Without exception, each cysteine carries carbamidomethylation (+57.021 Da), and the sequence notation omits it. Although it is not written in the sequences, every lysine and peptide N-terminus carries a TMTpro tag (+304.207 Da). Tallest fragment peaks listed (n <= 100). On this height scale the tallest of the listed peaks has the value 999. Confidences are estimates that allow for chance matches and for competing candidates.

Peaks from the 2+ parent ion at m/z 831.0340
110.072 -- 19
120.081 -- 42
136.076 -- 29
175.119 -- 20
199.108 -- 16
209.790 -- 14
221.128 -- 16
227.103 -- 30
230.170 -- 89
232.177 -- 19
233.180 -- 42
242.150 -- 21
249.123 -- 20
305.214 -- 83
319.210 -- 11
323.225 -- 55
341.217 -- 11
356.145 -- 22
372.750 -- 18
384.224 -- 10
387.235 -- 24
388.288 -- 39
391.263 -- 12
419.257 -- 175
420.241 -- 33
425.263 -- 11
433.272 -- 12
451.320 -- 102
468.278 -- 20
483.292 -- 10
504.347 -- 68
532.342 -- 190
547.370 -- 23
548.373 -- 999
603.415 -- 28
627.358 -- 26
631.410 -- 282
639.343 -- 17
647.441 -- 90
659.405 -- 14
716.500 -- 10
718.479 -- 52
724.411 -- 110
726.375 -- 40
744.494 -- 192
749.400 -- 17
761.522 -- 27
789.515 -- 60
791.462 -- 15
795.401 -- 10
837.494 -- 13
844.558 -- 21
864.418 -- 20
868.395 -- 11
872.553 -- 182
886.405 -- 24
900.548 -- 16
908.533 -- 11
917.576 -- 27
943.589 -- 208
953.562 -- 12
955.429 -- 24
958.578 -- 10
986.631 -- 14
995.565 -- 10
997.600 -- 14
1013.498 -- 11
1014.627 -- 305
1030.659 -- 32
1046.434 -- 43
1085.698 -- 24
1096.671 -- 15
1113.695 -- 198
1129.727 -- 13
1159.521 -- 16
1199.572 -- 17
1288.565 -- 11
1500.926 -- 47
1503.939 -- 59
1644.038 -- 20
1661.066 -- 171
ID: NIVLQAAVPK
Estimated confidence: 99%
Lower-ranked matches: none
Elemental formula: C64[13C]14H135N15[15N]4O19 | Monoisotopic mass: 1660.0533 Da | Precursor error: +0.1 ppm | Explained intensity: 74% | Bonds covered: 9 of 9 | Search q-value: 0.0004 | Source protein: ADP-ribosylation factor-binding protein GGA3 (GGA3, A0A9F5J712) | Taxon: Python bivittatus
Peak annotations: [(242.150, "internal LQ"), (305.214, "tag ion"), (341.217, "internal VLQ"), (384.224, "internal LQAA"), (391.263, "a1"), (419.257, "b1"), (451.320, "y1"), (504.347, "a2"), (532.342, "b2"), (548.373, "y2"), (603.415, "a3"), (631.410, "b3"), (647.441, "y3"), (716.500, "a4"), (718.479, "y4"), (744.494, "b4"), (789.515, "y5"), (844.558, "a5"), (872.553, "b5"), (900.548, "y6-NH3"), (917.576, "y6"), (943.589, "b6"), (986.631, "a7"), (997.600, "b7-NH3"), (1014.627, "b7"), (1030.659, "y7"), (1085.698, "a8"), (1096.671, "b8-NH3"), (1113.695, "b8"), (1129.727, "y8"), (1661.066, "parent")]

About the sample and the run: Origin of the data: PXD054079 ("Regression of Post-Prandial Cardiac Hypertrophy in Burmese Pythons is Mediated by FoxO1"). Organism of origin: Python bivittatus. The sample: material: heart ventricle tissue; mixed: pooled feeding timepoints (TMT multiplex). Proteolysis: trypsin. Instrument = Q Exactive HF-X. Charge deconvolution was applied to those fragments whose charge was readable.